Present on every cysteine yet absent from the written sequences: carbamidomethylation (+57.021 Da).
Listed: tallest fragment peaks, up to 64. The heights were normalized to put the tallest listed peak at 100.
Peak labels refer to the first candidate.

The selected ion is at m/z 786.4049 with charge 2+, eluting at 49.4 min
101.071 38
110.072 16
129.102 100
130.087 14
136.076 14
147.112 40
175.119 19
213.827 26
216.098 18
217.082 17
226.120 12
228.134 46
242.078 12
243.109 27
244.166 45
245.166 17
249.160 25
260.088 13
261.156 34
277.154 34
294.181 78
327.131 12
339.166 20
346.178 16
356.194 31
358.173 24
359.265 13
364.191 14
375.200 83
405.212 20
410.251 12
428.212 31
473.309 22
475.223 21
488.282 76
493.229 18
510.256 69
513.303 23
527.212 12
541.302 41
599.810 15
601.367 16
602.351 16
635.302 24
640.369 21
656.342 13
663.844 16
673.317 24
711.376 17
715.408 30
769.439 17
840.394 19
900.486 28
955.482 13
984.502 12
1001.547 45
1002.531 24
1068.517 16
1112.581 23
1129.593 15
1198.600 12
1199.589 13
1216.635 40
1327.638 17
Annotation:
147.112 → y_1
261.156 → y_2
375.200 → y_3
488.282 → y_4
601.367 → y_5
715.408 → y_6
900.486 → y_8
1001.547 → y_9
1129.593 → y_10
1216.635 → y_11
228.134 → b_2
356.194 → b_3
129.102 → y_1-H2O
130.087 → y_1-NH3
358.173 → y_3-NH3
984.502 → y_9-NH3
1112.581 → y_10-NH3
1199.589 → y_11-NH3
599.810 → y_11-H2O(2+)
663.844 → y_12-H2O(2+)
339.166 → b_3-NH3
840.394 → b_8-NH3
101.071 → immonium Q
Putative peptide: LNQSQTNANIINNK (very likely, 90%)
Mods: none
Monoisotopic mass: 1570.8063 Da
Precursor mass error: -7.0 ppm
Explained intensity: 46%
Bond coverage: 11 of 13
Protein match: CAP-Gly domain-containing protein (DPMN_007146, A0A9D4MVN1)
Order taken from the database: L1-N2, N7-A8

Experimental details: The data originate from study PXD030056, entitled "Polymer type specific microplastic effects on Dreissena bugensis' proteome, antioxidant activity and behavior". Sample: Dreissena rostriformis bugensis. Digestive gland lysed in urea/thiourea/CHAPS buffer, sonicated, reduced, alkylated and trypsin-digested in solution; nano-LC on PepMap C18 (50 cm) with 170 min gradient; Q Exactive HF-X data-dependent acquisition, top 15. Proteolysis was carried out with trypsin. Instrument for these spectra: Q Exactive HF-X.